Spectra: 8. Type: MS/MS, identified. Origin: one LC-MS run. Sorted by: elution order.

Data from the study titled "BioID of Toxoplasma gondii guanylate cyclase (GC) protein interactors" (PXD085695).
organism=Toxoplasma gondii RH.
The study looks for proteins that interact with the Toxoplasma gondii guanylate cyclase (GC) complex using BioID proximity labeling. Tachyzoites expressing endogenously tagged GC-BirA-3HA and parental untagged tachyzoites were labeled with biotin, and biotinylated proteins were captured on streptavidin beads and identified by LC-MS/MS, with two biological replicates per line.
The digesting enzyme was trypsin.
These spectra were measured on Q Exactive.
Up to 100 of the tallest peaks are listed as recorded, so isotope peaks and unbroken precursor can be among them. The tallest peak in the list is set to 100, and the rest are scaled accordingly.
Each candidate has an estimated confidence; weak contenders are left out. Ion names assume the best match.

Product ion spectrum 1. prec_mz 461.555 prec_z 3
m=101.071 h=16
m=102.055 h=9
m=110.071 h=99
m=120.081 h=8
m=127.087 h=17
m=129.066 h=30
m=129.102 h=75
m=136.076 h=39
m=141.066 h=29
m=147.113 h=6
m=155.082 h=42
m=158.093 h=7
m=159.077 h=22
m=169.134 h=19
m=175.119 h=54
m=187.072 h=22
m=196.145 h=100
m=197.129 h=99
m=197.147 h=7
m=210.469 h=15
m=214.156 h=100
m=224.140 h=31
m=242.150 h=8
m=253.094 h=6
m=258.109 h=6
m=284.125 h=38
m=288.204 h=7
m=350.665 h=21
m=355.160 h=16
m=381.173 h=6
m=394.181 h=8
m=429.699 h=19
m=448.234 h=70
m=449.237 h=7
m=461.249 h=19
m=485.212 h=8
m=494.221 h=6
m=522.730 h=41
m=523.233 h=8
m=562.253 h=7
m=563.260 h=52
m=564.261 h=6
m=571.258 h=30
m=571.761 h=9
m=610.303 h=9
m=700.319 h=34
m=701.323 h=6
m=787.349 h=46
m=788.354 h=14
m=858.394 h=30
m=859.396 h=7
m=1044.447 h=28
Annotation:
175.12	y1
448.23	y4
563.26	y5
700.32	y6
350.67	y6 2+
787.35	y7
394.18	y7 2+
858.39	y8
429.70	y8 2+
494.22	y9 2+
1044.45	y10
522.73	y10 2+
571.26	y11 2+
381.17	y11 3+
242.15	b2
158.09	y1-NH3
485.21	y9-H2O 2+
562.25	y11-H2O 2+
224.14	b2-H2O
101.07	a1
214.16	a2
127.09	int. PG-CO
141.07	int. AS-H2O
155.08	int. PG
159.08	int. AS
187.07	int. GE
253.09	int. HD
258.11	int. GEA
284.13	int. PGE
355.16	int. PGEA
102.06	immonium E
110.07	immonium H
449.24	y4 iso1
523.23	y10 2+ iso1
564.26	y5 iso1
571.76	y11 2+ iso1
701.32	y6 iso1
788.35	y7 iso1
859.40	y8 iso1
Shortlist:
- QLPGEASHDAVCR (99%)
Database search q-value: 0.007 | Precursor neutral mass: 1381.643 Da

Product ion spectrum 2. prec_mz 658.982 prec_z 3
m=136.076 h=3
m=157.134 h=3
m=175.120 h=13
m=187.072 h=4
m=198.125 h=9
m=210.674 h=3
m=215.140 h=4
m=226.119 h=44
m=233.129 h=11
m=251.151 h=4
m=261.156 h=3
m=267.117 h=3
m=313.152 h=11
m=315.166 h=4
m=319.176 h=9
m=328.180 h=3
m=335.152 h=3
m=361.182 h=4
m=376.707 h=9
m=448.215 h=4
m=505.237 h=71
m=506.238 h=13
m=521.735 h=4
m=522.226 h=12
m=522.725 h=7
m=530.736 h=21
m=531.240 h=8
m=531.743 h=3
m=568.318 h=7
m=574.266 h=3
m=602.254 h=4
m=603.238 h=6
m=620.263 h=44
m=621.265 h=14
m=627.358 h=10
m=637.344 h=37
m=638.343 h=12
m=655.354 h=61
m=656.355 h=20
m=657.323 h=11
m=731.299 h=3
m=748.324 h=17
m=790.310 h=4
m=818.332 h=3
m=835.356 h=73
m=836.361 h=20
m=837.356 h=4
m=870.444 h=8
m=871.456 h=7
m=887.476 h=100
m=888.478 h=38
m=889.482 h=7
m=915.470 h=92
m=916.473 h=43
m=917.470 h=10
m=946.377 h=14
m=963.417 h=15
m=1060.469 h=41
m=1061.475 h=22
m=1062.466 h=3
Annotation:
175.12	y1
361.18	y3
448.22	y4
505.24	y5
620.26	y6
748.32	y7
835.36	y8
963.42	y9
1060.47	y10
530.74	y10 2+
568.32	b6
655.35	b7
328.18	b7 2+
376.71	b8 2+
915.47	b9
602.25	y6-H2O
603.24	y6-NH3
731.30	y7-NH3
818.33	y8-NH3
521.74	y10-H2O 2+
522.23	y10-NH3 2+
637.34	b7-H2O
319.18	b7-H2O 2+
627.36	a7
887.48	a9
187.07	int. GE
198.13	int. PQ-CO
226.12	int. PQ
313.15	int. PQS
315.17	int. GLSG
136.08	immonium Y
506.24	y5 iso1
522.73	y10-NH3 2+ iso1
531.24	y10 2+ iso1
531.74	y10 2+ iso2
621.27	y6 iso1
638.34	b7-H2O iso1
656.36	b7 iso1
836.36	y8 iso1
888.48	a9 iso1
889.48	a9 iso2
916.47	b9 iso1
917.47	b9 iso2
1061.48	y10 iso1
Shortlist:
- RPGLSGSPYPQSQN[Deamidated]GSGER (99%)
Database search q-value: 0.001 | Precursor neutral mass: 1973.924 Da

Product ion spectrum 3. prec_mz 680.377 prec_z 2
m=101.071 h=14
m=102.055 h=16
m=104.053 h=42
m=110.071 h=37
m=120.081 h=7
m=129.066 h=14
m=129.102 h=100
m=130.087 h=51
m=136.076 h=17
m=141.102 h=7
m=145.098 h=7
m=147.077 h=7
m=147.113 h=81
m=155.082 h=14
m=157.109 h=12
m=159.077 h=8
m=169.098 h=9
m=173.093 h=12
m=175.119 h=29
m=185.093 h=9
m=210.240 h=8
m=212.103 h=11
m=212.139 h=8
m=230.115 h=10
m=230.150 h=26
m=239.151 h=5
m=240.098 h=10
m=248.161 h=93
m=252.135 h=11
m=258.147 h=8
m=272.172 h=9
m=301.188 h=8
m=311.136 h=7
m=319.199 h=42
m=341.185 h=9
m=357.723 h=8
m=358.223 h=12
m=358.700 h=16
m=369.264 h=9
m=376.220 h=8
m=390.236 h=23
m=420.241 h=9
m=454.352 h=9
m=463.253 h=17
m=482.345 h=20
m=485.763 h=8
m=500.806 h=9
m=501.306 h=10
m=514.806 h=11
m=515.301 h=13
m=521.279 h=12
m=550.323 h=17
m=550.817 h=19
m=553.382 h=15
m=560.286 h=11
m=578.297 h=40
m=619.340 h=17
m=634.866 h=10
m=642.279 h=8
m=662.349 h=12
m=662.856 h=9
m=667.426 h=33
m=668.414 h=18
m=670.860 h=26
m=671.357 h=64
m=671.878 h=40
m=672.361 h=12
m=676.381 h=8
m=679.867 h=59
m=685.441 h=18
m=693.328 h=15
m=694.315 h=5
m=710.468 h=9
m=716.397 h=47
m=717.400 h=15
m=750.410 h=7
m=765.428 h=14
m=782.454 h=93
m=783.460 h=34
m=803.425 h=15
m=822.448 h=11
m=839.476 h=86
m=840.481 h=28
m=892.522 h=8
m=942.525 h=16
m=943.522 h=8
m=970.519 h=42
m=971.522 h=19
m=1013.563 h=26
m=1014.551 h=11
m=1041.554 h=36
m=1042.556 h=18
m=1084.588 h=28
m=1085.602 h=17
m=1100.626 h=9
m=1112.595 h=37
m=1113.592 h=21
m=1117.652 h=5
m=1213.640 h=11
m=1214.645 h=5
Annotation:
147.11	y1
248.16	y2
319.20	y3
390.24	y4
521.28	y5
578.30	y6
693.33	y7
369.26	b3
482.35	b4
553.38	b5
667.43	b6
782.45	b7
839.48	b8
420.24	b8 2+
970.52	b9
485.76	b9 2+
1041.55	b10
1112.60	b11
1213.64	b12
129.10	y1-H2O
130.09	y1-NH3
230.15	y2-H2O
301.19	y3-H2O
560.29	y6-H2O
239.15	b2-NH3
765.43	b7-NH3
822.45	b8-NH3
454.35	a4
942.53	a9
1013.56	a10
145.10	int. AT-CO
155.08	int. AT-H2O
173.09	int. AT
104.05	immonium M
783.46	b7 iso1
840.48	b8 iso1
943.52	a9 iso1
971.52	b9 iso1
1042.56	b10 iso1
1113.59	b11 iso1
1214.65	b12 iso1
Shortlist:
- RVLIANN[Deamidated]GMAATK (99%)
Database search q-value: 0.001 | Precursor neutral mass: 1358.739 Da

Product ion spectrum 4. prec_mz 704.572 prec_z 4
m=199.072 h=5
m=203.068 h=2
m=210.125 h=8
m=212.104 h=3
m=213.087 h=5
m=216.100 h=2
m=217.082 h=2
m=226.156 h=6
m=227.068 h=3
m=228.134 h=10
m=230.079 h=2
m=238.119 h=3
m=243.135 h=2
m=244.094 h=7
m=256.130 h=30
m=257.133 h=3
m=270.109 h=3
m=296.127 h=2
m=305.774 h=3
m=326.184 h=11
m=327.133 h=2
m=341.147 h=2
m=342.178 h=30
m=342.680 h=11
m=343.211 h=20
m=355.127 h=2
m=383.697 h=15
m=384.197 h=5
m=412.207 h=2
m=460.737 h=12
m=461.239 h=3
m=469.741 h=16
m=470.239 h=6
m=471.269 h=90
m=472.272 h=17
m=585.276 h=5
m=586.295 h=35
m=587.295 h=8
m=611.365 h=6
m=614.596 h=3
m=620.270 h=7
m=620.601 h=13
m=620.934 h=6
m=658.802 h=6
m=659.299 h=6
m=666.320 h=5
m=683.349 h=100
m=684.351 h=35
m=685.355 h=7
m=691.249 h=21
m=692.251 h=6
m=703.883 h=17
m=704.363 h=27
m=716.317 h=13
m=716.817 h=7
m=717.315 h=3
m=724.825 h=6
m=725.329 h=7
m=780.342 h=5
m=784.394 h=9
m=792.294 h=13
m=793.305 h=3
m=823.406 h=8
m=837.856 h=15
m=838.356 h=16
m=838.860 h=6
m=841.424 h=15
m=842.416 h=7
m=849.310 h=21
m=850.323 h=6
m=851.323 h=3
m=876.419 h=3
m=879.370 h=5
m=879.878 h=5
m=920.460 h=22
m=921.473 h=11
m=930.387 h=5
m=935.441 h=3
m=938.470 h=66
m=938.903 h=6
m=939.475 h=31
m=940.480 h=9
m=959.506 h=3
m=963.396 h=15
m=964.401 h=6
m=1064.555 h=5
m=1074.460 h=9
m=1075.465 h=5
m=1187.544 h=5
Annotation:
343.21	y3
471.27	y5
586.30	y6
683.35	y7
342.18	y7 2+
784.39	y8
841.42	y9
938.47	y10
469.74	y10 2+
203.07	b2
691.25	b6
792.29	b7
849.31	b8
1074.46	b10
1187.54	b11
658.80	b12 2+
716.32	b13 2+
780.34	b14 2+
837.86	b15 2+
938.90	b17 2+
326.18	y3-NH3
666.32	y7-NH3
383.70	y8-H2O 2+
823.41	y9-H2O
412.21	y9-H2O 2+
920.46	y10-H2O
460.74	y10-H2O 2+
585.28	b11-H2O 2+
879.37	b16-H2O 2+
930.39	b17-NH3 2+
199.07	int. DT-H2O
213.09	int. PD
216.10	int. DQ-CO
217.08	int. DT
226.16	int. PK
238.12	int. TGP-H2O
243.14	int. LE
244.09	int. DQ
256.13	int. TGP
270.11	int. PDG
341.15	int. PDGA
257.13	int. TGP iso1
342.68	y7 2+ iso1
384.20	y8-H2O 2+ iso1
461.24	y10-H2O 2+ iso1
470.24	y10 2+ iso1
472.27	y5 iso1
587.30	y6 iso1
659.30	b12 2+ iso1
684.35	y7 iso1
685.36	y7 iso2
692.25	b6 iso1
716.82	b13 2+ iso1
717.32	b13 2+ iso2
793.31	b7 iso1
838.36	b15 2+ iso1
838.86	b15 2+ iso2
879.88	b16-H2O 2+ iso1
939.48	y10 iso1
940.48	y10 iso2
1075.47	b10 iso1
Shortlist:
- SDGC[Carbamidomethyl]RDTGPKLEDQDTTPGTPDGAPAR with an M+1 precursor (99%)
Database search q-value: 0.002 | Precursor neutral mass: 2814.259 Da (M+1 peak)

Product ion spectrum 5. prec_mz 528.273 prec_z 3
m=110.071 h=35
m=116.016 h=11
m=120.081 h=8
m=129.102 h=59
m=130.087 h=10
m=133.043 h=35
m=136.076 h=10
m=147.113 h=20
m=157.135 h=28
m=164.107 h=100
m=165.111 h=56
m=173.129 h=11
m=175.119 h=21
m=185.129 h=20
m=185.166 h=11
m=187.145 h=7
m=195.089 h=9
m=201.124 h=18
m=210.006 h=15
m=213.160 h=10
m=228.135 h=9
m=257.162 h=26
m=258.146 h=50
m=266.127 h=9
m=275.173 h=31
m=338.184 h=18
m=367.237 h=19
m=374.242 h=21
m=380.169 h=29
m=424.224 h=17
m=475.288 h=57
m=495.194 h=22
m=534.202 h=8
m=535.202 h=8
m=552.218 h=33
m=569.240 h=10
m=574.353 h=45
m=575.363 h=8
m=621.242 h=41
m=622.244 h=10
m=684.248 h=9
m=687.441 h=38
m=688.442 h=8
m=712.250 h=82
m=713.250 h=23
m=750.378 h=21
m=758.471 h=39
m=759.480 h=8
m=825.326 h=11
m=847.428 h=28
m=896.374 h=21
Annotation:
147.11	y1
275.17	y2
374.24	y3
475.29	y4
574.35	y5
687.44	y6
758.47	y7
195.09	b2
266.13	b3
380.17	b4
495.19	b5
552.22	b6
712.25	b7
825.33	b8
896.37	b9
129.10	y1-H2O
130.09	y1-NH3
257.16	y2-H2O
258.15	y2-NH3
534.20	b6-H2O
157.14	int. IA-CO
173.13	int. VT-CO
185.13	int. IA
185.17	int. LV-CO
201.12	int. VT
213.16	int. LV
228.14	int. VQ
110.07	immonium H
133.04	immonium C(cam)
688.44	y6 iso1
713.25	b7 iso1
759.48	y7 iso1
Shortlist:
- HGANN[Deamidated]GC[Carbamidomethyl]IALVTVQK (98%)
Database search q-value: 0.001 | Precursor neutral mass: 1581.797 Da

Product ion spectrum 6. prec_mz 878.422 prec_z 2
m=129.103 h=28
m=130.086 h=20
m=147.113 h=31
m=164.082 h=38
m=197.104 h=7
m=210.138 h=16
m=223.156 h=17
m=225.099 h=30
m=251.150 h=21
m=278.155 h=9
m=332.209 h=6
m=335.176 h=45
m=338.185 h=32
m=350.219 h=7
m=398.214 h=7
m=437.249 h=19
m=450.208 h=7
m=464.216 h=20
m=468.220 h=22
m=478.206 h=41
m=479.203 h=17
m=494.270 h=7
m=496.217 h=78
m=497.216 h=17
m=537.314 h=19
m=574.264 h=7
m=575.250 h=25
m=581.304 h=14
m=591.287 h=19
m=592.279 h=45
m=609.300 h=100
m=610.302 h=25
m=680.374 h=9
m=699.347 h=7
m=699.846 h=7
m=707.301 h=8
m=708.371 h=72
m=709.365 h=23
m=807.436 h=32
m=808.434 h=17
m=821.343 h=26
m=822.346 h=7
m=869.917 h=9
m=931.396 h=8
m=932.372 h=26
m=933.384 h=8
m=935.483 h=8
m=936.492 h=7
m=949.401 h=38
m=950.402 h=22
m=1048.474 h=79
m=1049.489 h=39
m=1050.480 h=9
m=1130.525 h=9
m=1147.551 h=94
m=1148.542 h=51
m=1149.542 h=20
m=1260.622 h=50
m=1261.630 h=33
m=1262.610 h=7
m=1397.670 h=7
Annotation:
147.11	y1
278.16	y2
335.18	y3
464.22	y4
592.28	y5
707.30	y6
821.34	y7
949.40	y8
1048.47	y9
1147.55	y10
574.26	y10 2+
1260.62	y11
1397.67	y12
699.35	y12 2+
496.22	b5
609.30	b6
708.37	b7
807.44	b8
935.48	b9
129.10	y1-H2O
130.09	y1-NH3
575.25	y5-NH3
931.40	y8-H2O
932.37	y8-NH3
1130.53	y10-NH3
478.21	b5-H2O
591.29	b6-H2O
468.22	a5
581.30	a6
680.37	a7
869.92	parent-NH3 2+
197.10	int. SH-CO
223.16	int. HL-CO
225.10	int. SH
251.15	int. HL
338.19	int. SHL
350.22	int. HLV
437.25	int. VSHL
497.22	b5 iso1
610.30	b6 iso1
699.85	y12 2+ iso1
808.43	b8 iso1
822.35	y7 iso1
933.38	y8-NH3 iso1
936.49	b9 iso1
950.40	y8 iso1
1261.63	y11 iso1
Shortlist:
- N[Deamidated]GVSHLVVQNDQEGMK (98%)
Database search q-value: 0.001 | Precursor neutral mass: 1754.829 Da

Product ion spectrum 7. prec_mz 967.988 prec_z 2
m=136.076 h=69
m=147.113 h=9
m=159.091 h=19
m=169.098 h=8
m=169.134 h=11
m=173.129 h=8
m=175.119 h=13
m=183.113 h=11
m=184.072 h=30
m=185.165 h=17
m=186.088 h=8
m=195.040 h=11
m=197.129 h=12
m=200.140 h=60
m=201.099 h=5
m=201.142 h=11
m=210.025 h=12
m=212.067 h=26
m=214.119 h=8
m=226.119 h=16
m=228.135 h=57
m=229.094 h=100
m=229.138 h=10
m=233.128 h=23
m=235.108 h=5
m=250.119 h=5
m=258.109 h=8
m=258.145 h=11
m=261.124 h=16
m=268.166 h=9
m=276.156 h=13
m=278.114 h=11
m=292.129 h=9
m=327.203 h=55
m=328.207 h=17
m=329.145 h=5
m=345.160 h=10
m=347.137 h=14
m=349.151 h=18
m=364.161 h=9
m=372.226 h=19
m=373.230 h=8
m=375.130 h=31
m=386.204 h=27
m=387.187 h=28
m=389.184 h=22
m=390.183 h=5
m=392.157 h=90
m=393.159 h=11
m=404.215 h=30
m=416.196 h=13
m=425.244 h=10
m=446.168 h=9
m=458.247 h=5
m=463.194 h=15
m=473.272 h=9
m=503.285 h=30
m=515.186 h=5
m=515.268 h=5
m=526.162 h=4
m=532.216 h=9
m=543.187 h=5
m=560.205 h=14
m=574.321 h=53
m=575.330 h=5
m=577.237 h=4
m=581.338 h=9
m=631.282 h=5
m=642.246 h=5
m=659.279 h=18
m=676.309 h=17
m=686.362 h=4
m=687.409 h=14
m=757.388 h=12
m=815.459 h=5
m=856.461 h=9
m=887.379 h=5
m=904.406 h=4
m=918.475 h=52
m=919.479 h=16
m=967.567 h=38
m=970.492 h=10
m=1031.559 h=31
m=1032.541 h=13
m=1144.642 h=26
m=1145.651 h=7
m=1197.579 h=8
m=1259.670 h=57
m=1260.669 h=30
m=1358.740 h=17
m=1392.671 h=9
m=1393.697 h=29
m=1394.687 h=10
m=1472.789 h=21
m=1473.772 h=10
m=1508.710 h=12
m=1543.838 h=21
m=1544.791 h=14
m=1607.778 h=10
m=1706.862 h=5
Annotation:
147.11	y1
276.16	y2
404.22	y3
503.29	y4
574.32	y5
687.41	y6
815.46	y7
918.48	y8
1031.56	y9
1144.64	y10
1259.67	y11
1358.74	y12
1472.79	y13
1543.84	y14
1706.86	y15
229.09	b2
392.16	b3
463.19	b4
577.24	b5
676.31	b6
258.15	y2-H2O
386.20	y3-H2O
387.19	y3-NH3
212.07	b2-NH3
375.13	b3-NH3
446.17	b4-NH3
560.21	b5-NH3
659.28	b6-NH3
201.10	a2
364.16	a3
186.09	int. AN
200.14	int. VQ-CO
214.12	int. NV
228.14	int. VQ
235.11	int. YA
250.12	int. NY-CO
258.11	int. QE
278.11	int. NY
329.15	int. NVD
345.16	int. ICQ
349.15	int. NYA
416.20	int. CQIA
458.25	int. LICQ
136.08	immonium Y
201.14	int. VQ-CO iso1
229.14	int. VQ iso1
393.16	b3 iso1
575.33	y5 iso1
919.48	y8 iso1
1145.65	y10 iso1
1260.67	y11 iso1
Shortlist:
- NNYANVDLICQIAVQEK (99%)
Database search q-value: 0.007 | Precursor neutral mass: 1933.961 Da

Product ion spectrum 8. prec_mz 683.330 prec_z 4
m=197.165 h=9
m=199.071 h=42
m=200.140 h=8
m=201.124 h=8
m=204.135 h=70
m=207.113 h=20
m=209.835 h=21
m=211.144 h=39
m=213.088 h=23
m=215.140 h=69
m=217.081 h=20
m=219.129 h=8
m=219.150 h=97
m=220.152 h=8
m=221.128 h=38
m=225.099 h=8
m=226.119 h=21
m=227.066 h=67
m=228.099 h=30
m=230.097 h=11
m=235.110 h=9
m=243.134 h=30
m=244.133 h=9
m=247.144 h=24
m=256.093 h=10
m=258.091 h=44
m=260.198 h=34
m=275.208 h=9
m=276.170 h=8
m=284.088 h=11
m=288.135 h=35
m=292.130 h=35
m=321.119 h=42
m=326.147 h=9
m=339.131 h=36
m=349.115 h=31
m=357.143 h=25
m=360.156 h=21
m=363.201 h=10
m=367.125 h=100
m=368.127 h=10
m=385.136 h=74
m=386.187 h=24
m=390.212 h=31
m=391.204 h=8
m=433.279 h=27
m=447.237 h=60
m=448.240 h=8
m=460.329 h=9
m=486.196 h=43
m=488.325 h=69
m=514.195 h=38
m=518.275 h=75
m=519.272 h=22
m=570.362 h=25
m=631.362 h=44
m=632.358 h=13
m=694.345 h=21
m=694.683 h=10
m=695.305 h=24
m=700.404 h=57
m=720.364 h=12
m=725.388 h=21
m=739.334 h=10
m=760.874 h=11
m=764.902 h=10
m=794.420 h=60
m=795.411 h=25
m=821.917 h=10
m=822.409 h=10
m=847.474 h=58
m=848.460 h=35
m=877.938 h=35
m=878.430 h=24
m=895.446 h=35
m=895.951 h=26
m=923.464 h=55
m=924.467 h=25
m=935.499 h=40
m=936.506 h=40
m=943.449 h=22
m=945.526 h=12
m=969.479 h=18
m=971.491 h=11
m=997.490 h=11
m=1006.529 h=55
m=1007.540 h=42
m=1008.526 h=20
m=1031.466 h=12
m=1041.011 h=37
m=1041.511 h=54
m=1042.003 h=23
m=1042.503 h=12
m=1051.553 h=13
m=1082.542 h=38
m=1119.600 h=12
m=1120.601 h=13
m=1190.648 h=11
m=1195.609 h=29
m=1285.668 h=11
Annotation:
204.14	y2
390.21	y3
447.24	y4
518.28	y5
631.36	y6
794.42	y7
923.46	y8
1051.55	y9
1285.67	y11
821.92	y14 2+
895.45	y15 2+
997.49	y17 2+
1041.01	y18 2+
694.35	y18 3+
227.07	b2-H2O
284.09	b3-H2O
385.14	b4-H2O
217.08	a2
292.13	int. SGF
363.20	int. SFK
448.24	y4 iso1
694.68	y18 3+ iso1
895.95	y15 2+ iso1
924.47	y8 iso1
1041.51	y18 2+ iso1
Shortlist:
- EDGTFVSGFFDKNSFKEYLAGWGK with an M+1 precursor (99%)
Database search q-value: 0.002 | Precursor neutral mass: 2729.291 Da (M+1 peak)